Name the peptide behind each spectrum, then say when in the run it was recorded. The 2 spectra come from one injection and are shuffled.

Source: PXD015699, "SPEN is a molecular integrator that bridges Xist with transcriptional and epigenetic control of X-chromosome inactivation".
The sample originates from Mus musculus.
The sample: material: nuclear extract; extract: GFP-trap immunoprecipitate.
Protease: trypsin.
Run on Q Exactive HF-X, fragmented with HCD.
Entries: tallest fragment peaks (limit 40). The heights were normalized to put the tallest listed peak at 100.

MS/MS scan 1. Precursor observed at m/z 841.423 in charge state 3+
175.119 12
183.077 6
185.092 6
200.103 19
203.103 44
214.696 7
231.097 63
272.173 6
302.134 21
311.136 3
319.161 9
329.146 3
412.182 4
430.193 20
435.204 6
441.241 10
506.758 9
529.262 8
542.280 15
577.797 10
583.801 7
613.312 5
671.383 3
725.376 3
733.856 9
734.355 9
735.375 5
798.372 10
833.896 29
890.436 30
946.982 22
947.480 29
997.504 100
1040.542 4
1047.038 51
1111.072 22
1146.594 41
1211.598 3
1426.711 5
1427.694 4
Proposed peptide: TEAQVTLLAEQGDRLYGLEMER
Conf.: very strong
Annotated peaks: 175.119 [y1], 435.204 [y3], 734.355 [y6], 583.801 [y9^2+], 733.856 [y12^2+], 798.372 [y13^2+], 833.896 [y14^2+], 890.436 [y15^2+], 946.982 [y16^2+], 997.504 [y17^2+], 1047.038 [y18^2+], 1111.072 [y19^2+], 1146.594 [y20^2+], 231.097 [b2], 302.134 [b3], 430.193 [b4], 529.262 [b5], 412.182 [b4-18], 725.376 [b7-18], 203.103 [a2], 200.103 [int(AQ)], 311.136 [int(EAQ-18)], 329.146 [int(EAQ)], 947.480 [y16^2+ iso1]
RT: 74.5 min

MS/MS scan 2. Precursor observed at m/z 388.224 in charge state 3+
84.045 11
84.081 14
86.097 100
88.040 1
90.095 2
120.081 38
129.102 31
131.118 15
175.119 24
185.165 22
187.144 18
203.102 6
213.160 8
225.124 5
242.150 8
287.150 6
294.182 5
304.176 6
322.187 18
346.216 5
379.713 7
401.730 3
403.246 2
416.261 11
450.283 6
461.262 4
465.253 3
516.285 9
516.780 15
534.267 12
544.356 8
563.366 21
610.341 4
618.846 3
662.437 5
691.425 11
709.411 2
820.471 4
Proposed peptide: IQTEFKQLR
Conf.: very strong
Annotated peaks: 175.119 [y1], 416.261 [y3], 544.356 [y4], 691.425 [y5], 346.216 [y5^2+], 820.471 [y6], 461.262 [y7^2+], 242.150 [b2], 401.730 [y6-18^2+], 516.285 [y8-18^2+], 516.780 [y8-17^2+], 225.124 [b2-17], 84.045 [immonium E-18], 84.081 [immonium K-17], 86.097 [immonium L/I], 120.081 [immonium F]
RT: 35.2 min